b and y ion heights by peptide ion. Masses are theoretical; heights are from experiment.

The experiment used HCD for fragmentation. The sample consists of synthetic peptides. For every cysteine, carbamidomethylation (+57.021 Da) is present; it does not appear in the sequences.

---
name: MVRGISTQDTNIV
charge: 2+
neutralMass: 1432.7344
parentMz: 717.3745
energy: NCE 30
peak_list:
- m_z: 231.17
  relInt: 0.23
  ann: "y2"
- m_z: 387.22
  relInt: 0.13
  ann: "b3"
- m_z: 494.75
  relInt: 0.31
  ann: "b9 2+"
- m_z: 545.27
  relInt: 0.32
  ann: "b10 2+"
- m_z: 557.32
  relInt: 0.33
  ann: "b5"
- m_z: 602.29
  relInt: 0.28
  ann: "b11 2+"
- m_z: 644.35
  relInt: 0.15
  ann: "b6"
- m_z: 658.84
  relInt: 0.66
  ann: "b12 2+"
- m_z: 745.40
  relInt: 0.21
  ann: "b7"
- m_z: 873.46
  relInt: 0.44
  ann: "b8"
- m_z: 988.49
  relInt: 0.35
  ann: "b9"
- m_z: 1089.54
  relInt: 0.22
  ann: "b10"
- m_z: 1203.58
  relInt: 1.00
  ann: "b11"

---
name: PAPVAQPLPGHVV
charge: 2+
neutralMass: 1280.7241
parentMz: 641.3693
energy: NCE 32
peak_list:
- m_z: 118.09
  relInt: 0.01
  ann: "y1"
- m_z: 169.10
  relInt: 0.39
  ann: "b2"
- m_z: 217.15
  relInt: 0.06
  ann: "y2"
- m_z: 266.15
  relInt: 0.12
  ann: "b3"
- m_z: 354.21
  relInt: 0.10
  ann: "y3"
- m_z: 359.72
  relInt: 0.03
  ann: "y7 2+"
- m_z: 365.22
  relInt: 0.19
  ann: "b4"
- m_z: 411.24
  relInt: 0.04
  ann: "y4"
- m_z: 423.75
  relInt: 0.01
  ann: "y8 2+"
- m_z: 436.26
  relInt: 0.16
  ann: "b5"
- m_z: 459.26
  relInt: 0.01
  ann: "y9 2+"
- m_z: 508.29
  relInt: 1.00
  ann: "y5"
- m_z: 533.30
  relInt: 0.16
  ann: "b11 2+"
- m_z: 557.32
  relInt: 0.51
  ann: "y11 2+"
- m_z: 564.31
  relInt: 0.17
  ann: "b6"
- m_z: 582.83
  relInt: 0.04
  ann: "b12 2+"
- m_z: 592.84
  relInt: 0.05
  ann: "y12 2+"
- m_z: 621.37
  relInt: 0.05
  ann: "y6"
- m_z: 661.37
  relInt: 0.01
  ann: "b7"
- m_z: 718.42
  relInt: 0.56
  ann: "y7"
- m_z: 774.45
  relInt: 0.06
  ann: "b8"
- m_z: 846.48
  relInt: 0.02
  ann: "y8"
- m_z: 871.50
  relInt: 0.01
  ann: "b9"
- m_z: 917.52
  relInt: 0.20
  ann: "y9"
- m_z: 928.53
  relInt: 0.03
  ann: "b10"
- m_z: 1016.59
  relInt: 0.05
  ann: "y10"
- m_z: 1065.58
  relInt: 0.02
  ann: "b11"
- m_z: 1113.64
  relInt: 0.15
  ann: "y11"
- m_z: 1184.68
  relInt: 0.02
  ann: "y12"

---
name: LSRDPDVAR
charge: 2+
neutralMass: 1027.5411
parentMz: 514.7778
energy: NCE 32
peak_list:
- m_z: 175.12
  relInt: 0.39
  ann: "y1"
- m_z: 201.12
  relInt: 0.05
  ann: "b2"
- m_z: 246.16
  relInt: 0.04
  ann: "y2"
- m_z: 279.16
  relInt: 0.01
  ann: "y5 2+"
- m_z: 342.67
  relInt: 0.03
  ann: "b6 2+"
- m_z: 345.22
  relInt: 0.82
  ann: "y3"
- m_z: 357.22
  relInt: 0.08
  ann: "b3"
- m_z: 392.20
  relInt: 0.02
  ann: "b7 2+"
- m_z: 414.72
  relInt: 0.04
  ann: "y7 2+"
- m_z: 427.72
  relInt: 0.01
  ann: "b8 2+"
- m_z: 458.24
  relInt: 0.05
  ann: "y8 2+"
- m_z: 460.25
  relInt: 0.01
  ann: "y4"
- m_z: 472.25
  relInt: 0.83
  ann: "b4"
- m_z: 557.30
  relInt: 1.00
  ann: "y5"
- m_z: 569.30
  relInt: 0.01
  ann: "b5"
- m_z: 672.33
  relInt: 0.10
  ann: "y6"
- m_z: 684.33
  relInt: 0.71
  ann: "b6"
- m_z: 783.40
  relInt: 0.13
  ann: "b7"
- m_z: 854.44
  relInt: 0.16
  ann: "b8"

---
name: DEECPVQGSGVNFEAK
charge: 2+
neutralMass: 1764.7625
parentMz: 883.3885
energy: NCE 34
peak_list:
- m_z: 147.11
  relInt: 0.34
  ann: "y1"
- m_z: 218.15
  relInt: 0.23
  ann: "y2"
- m_z: 245.08
  relInt: 1.00
  ann: "b2"
- m_z: 347.19
  relInt: 0.15
  ann: "y3"
- m_z: 374.12
  relInt: 0.60
  ann: "b3"
- m_z: 494.26
  relInt: 0.15
  ann: "y4"
- m_z: 534.15
  relInt: 0.15
  ann: "b4"
- m_z: 608.30
  relInt: 0.45
  ann: "y5"
- m_z: 616.82
  relInt: 0.19
  ann: "y12 2+"
- m_z: 631.20
  relInt: 0.09
  ann: "b5"
- m_z: 696.83
  relInt: 0.12
  ann: "y13 2+"
- m_z: 764.39
  relInt: 0.21
  ann: "y7"
- m_z: 851.43
  relInt: 0.22
  ann: "y8"
- m_z: 908.45
  relInt: 0.80
  ann: "y9"
- m_z: 1036.51
  relInt: 0.27
  ann: "y10"
- m_z: 1135.57
  relInt: 0.11
  ann: "y11"
- m_z: 1232.63
  relInt: 0.63
  ann: "y12"

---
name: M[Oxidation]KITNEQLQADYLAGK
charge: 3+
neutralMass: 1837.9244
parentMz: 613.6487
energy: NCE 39
peak_list:
- m_z: 147.11
  relInt: 0.22
  ann: "y1"
- m_z: 195.11
  relInt: 0.04
  ann: "b3 2+"
- m_z: 204.13
  relInt: 0.70
  ann: "y2"
- m_z: 275.17
  relInt: 1.00
  ann: "y3"
- m_z: 276.14
  relInt: 0.40
  ann: "b2"
- m_z: 302.66
  relInt: 0.04
  ann: "b5 2+"
- m_z: 367.18
  relInt: 0.22
  ann: "b6 2+"
- m_z: 388.26
  relInt: 0.40
  ann: "y4"
- m_z: 389.22
  relInt: 0.33
  ann: "b3"
- m_z: 431.21
  relInt: 0.05
  ann: "b7 2+"
- m_z: 487.75
  relInt: 0.03
  ann: "b8 2+"
- m_z: 490.27
  relInt: 0.17
  ann: "b4"
- m_z: 551.32
  relInt: 0.37
  ann: "y5"
- m_z: 604.31
  relInt: 0.29
  ann: "b5"
- m_z: 666.35
  relInt: 0.31
  ann: "y6"
- m_z: 733.35
  relInt: 0.20
  ann: "b6"
- m_z: 737.38
  relInt: 0.52
  ann: "y7"
- m_z: 861.41
  relInt: 0.21
  ann: "b7"
- m_z: 865.44
  relInt: 0.21
  ann: "y8"
- m_z: 974.50
  relInt: 0.03
  ann: "b8"
- m_z: 978.53
  relInt: 0.12
  ann: "y9"

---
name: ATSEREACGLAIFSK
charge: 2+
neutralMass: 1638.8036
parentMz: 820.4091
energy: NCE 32
peak_list:
- m_z: 147.11
  relInt: 0.37
  ann: "y1"
- m_z: 173.09
  relInt: 0.04
  ann: "b2"
- m_z: 234.14
  relInt: 0.96
  ann: "y2"
- m_z: 381.21
  relInt: 1.00
  ann: "y3"
- m_z: 453.19
  relInt: 0.02
  ann: "b8 2+"
- m_z: 481.70
  relInt: 0.13
  ann: "b9 2+"
- m_z: 494.30
  relInt: 0.23
  ann: "y4"
- m_z: 538.25
  relInt: 0.36
  ann: "b10 2+"
- m_z: 545.27
  relInt: 0.05
  ann: "b5"
- m_z: 565.33
  relInt: 0.16
  ann: "y5"
- m_z: 573.76
  relInt: 0.28
  ann: "b11 2+"
- m_z: 626.33
  relInt: 0.06
  ann: "y11 2+"
- m_z: 630.31
  relInt: 0.05
  ann: "b12 2+"
- m_z: 674.31
  relInt: 0.05
  ann: "b6"
- m_z: 678.42
  relInt: 0.02
  ann: "y6"
- m_z: 703.84
  relInt: 0.01
  ann: "b13 2+"
- m_z: 734.37
  relInt: 0.03
  ann: "y13 2+"
- m_z: 735.44
  relInt: 0.05
  ann: "y7"
- m_z: 745.35
  relInt: 0.07
  ann: "b7"
- m_z: 747.36
  relInt: 0.02
  ann: "b14 2+"
- m_z: 784.89
  relInt: 0.02
  ann: "y14 2+"
- m_z: 895.47
  relInt: 0.04
  ann: "y8"
- m_z: 905.38
  relInt: 0.08
  ann: "b8"
- m_z: 962.40
  relInt: 0.26
  ann: "b9"
- m_z: 966.51
  relInt: 0.04
  ann: "y9"
- m_z: 1075.48
  relInt: 0.27
  ann: "b10"
- m_z: 1095.55
  relInt: 0.02
  ann: "y10"
- m_z: 1146.52
  relInt: 0.98
  ann: "b11"
- m_z: 1259.60
  relInt: 0.63
  ann: "b12"
- m_z: 1380.69
  relInt: 0.06
  ann: "y12"
- m_z: 1406.67
  relInt: 0.25
  ann: "b13"
- m_z: 1467.73
  relInt: 0.02
  ann: "y13"
- m_z: 1493.71
  relInt: 0.09
  ann: "b14"